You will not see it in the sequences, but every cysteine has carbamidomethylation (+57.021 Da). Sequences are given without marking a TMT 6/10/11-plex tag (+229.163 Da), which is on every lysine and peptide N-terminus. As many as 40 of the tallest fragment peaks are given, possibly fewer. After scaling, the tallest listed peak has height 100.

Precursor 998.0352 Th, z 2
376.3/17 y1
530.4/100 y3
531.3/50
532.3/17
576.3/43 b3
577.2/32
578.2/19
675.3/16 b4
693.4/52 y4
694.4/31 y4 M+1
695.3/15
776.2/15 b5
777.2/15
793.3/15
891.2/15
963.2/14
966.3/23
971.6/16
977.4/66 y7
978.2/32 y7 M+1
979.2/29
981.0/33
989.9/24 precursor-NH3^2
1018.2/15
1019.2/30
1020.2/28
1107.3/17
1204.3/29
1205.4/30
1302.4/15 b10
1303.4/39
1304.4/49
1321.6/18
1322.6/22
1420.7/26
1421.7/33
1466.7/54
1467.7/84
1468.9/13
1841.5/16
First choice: CADVTLEGQVYPGK
Estimated confidence: firm
Runners-up: none
Modified residues: only the fixed ones; Precursor mass error: +0.5 ppm; Share of listed intensity explained: 34%; Residues the ladder does not order: C1-D3, L6-E7, G8-V10, P12-G13

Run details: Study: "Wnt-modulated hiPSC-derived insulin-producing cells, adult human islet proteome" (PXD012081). The sample under study is from Homo sapiens. Sample conditions: run type: fraction series; material: hiPSC-derived pancreatic endocrine cells and adult pancreatic islets (mixed in TMT pool); extract: basic pH reversed-phase peptide fraction. Proteins were subjected to digestion with trypsin. Data were collected with CID fragmentation on Orbitrap Fusion. Low-resolution MS/MS; allow 0.5 m/z on fragment masses.